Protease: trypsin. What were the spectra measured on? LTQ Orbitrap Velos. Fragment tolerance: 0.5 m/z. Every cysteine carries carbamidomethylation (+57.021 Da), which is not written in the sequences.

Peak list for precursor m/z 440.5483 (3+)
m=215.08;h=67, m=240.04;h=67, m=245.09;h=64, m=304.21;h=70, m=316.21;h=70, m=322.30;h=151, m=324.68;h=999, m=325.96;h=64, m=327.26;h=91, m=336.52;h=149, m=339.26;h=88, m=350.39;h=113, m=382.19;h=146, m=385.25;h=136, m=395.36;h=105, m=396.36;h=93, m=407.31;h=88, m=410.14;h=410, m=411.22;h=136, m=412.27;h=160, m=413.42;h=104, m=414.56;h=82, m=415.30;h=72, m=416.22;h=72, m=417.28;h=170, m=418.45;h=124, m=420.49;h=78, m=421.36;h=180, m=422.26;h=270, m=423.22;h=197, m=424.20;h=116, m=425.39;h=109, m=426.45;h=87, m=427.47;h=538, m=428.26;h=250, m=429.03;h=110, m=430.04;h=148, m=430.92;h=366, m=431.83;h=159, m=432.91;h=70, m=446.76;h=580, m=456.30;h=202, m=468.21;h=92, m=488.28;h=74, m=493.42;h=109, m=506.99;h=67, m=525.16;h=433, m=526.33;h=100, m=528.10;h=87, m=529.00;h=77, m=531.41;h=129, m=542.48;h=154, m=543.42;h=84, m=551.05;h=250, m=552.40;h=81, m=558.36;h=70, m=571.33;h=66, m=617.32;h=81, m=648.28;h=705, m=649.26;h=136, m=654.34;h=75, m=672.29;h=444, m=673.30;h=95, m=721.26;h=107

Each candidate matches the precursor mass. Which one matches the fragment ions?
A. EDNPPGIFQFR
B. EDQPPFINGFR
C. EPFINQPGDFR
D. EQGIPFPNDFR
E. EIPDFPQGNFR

Answer: D, EQGIPFPNDFR. Matched b and y ions by option: 4 for A, 4 for B, 2 for C, 9 for D and 3 for E.

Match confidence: 0.99
Identified fragments: {"240.04": "b2-H2O+", "304.21": "y2-H2O+", "322.30": "y2+", "324.68": "y5++", "385.25": "b7++", "410.14": "b4-H2O+", "411.22": "b4-H2O+ iso1", "446.76": "y7++", "525.16": "b5+", "526.33": "b5+ iso1", "551.05": "y4+", "648.28": "y5+", "649.26": "y5+ iso1", "654.34": "b6-H2O+", "672.29": "b6+", "673.30": "b6+ iso1"}